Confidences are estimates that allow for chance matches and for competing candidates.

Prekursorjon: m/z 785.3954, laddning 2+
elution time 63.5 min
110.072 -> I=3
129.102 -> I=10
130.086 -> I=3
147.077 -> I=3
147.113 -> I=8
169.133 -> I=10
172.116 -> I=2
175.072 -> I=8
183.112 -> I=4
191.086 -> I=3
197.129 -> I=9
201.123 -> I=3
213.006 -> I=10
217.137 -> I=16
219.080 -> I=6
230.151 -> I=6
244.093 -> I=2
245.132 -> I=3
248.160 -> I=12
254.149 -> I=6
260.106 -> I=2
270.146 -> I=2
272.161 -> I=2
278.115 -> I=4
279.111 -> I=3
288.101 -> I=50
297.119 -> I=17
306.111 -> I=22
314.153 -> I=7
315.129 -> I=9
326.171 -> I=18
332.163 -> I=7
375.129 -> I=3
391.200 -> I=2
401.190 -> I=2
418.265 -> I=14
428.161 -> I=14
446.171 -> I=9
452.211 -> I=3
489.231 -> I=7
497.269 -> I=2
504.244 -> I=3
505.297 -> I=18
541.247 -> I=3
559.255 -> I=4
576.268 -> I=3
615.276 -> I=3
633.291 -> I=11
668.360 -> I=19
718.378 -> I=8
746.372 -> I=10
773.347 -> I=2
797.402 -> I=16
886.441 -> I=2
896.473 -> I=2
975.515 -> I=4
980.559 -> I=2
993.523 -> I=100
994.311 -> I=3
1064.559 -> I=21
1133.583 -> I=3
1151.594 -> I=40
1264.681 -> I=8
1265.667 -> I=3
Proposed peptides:
1. SSMLSAPVEYSGITK, 0.99
Bond coverage: 12 of 14
Protein match: VWFD domain-containing protein (DPMN_105036, A0A9D4H8U5)
Taxon: Dreissena polymorpha
Neutral mass: 1568.776 Da
What each peak is: [(129.102, "y1-H2O+"), (130.086, "y1-NH3+"), (147.077, "a2+"), (147.113, "y1+"), (169.133, "int(PV-CO)"), (175.072, "b2+"), (183.112, "int(LS-H2O)"), (191.086, "int(SM-CO)"), (197.129, "int(PV)"), (201.123, "int(LS)"), (217.137, "int(ML-CO)"), (219.080, "int(SM)"), (230.151, "y2-H2O+"), (245.132, "int(ML)"), (248.160, "y2+"), (254.149, "int(LSA-H2O)"), (272.161, "int(LSA)"), (278.115, "a3+"), (288.101, "b3-H2O+"), (306.111, "b3+"), (314.153, "int(SML-H2O)"), (326.171, "int(PVE)"), (332.163, "int(SML)"), (418.265, "y4+"), (489.231, "int(PVEY)"), (497.269, "y9++"), (505.297, "y5+"), (559.255, "b6-H2O+"), (576.268, "int(PVEYS)"), (633.291, "int(PVEYSG)"), (668.360, "y6+"), (797.402, "y7+"), (896.473, "y8+"), (975.515, "y9-H2O+"), (993.523, "y9+"), (1064.559, "y10+"), (1133.583, "y11-H2O+"), (1151.594, "y11+"), (1264.681, "y12+")]

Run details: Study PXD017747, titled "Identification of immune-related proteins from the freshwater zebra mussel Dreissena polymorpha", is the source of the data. This one is from Dreissena polymorpha. The proteins were cleaved with trypsin. Instrument = Q Exactive HF.